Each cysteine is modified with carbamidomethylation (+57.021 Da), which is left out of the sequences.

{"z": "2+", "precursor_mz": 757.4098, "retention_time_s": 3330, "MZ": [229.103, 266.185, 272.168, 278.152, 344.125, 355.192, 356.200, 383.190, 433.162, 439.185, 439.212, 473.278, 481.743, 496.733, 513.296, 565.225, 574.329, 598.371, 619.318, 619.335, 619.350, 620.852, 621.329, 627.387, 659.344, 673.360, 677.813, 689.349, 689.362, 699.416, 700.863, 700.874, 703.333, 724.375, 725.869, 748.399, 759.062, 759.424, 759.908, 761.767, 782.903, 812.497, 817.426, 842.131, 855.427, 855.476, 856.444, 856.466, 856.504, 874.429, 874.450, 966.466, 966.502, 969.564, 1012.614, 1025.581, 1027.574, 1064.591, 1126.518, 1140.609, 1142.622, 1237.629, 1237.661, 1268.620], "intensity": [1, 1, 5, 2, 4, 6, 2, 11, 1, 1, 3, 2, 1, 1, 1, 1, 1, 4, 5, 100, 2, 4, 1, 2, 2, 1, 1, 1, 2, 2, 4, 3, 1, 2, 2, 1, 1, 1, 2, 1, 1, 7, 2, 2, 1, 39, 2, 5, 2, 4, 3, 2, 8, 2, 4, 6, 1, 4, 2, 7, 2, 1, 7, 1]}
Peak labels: y11++ (619.335) | y7+ (855.476) | int PN(deam)GI (383.190) | y10+ (1140.609) | y11+ (1237.661) | y9+ (1025.581) | y2+ (272.168) | y12++ (700.863) | y5+ (627.387) | b6+ (659.344) | b3-H2O+ (356.200) | y9++ (513.296) | p-H2O++ (748.399)
Suggested sequence: LYPN(deam)GIPMIIEPR (confidence 99%)
PTMs: deamidation on N4 | Molecular formula: C70H112N16O19S | Calculated mass: 1512.8010 Da | Mass error: +2.6 ppm | Share of listed intensity explained: 61% | Cleavages seen: 7 of 12 | Protein match: GTPase (NEF87_004676, A0ABY6I0P9) | Location: 61-73 | Organism: Candidatus Lokiarchaeum

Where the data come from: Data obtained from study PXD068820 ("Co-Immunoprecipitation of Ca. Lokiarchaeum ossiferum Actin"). Origin (species): Candidatus Lokiarchaeum ossiferum. Sample details: material: formaldehyde-crosslinked cell lysate; treatment: anti-Lokiactin antibody pull-down; extract: immunoprecipitation, on-bead digest. The enzyme used for digestion was trypsin. These spectra were measured on timsTOF HT.